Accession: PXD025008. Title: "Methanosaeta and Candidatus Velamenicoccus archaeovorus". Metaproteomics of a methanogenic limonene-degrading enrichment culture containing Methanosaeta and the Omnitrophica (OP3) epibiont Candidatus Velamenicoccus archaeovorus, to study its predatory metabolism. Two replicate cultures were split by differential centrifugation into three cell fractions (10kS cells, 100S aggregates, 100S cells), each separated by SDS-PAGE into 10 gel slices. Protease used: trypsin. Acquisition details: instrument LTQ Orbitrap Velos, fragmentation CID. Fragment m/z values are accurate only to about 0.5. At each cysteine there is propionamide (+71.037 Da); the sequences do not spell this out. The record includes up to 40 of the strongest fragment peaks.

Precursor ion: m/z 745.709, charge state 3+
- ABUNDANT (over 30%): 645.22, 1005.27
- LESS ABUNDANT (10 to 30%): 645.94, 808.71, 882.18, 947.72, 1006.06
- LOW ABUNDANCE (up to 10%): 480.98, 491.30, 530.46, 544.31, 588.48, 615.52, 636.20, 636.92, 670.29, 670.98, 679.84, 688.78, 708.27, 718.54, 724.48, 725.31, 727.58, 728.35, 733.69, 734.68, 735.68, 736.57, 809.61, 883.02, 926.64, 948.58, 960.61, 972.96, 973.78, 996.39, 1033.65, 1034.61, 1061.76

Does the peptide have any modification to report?
Yes. Modification entry: oxidation on M5.

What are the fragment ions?
530.46 -> y10++ | 544.31 -> y5+ | 615.52 -> y12++ | 679.84 -> y13++ | 808.71 -> y15++ | 882.18 -> y16++ | 947.72 -> y17++ | 960.61 -> y9+ | 1005.27 -> y18++ | 1061.76 -> y19++

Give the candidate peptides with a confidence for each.
LIDMM[Oxidation]EQEGLVGPYVGSKPR - 85% / LIDM[Oxidation]MEQEGLVGPYVGSKPR - 10%

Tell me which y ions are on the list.
y5, y9, y10, y12, y13, y15, y16, y17, y18 and y19.

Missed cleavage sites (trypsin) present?
Zero missed sites.

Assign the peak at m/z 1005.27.
Ion: y18++. m/z: 1005.27. Corresponds to the last 18 residues (DMMEQEGLVGPYVGSKPR), charge 2+.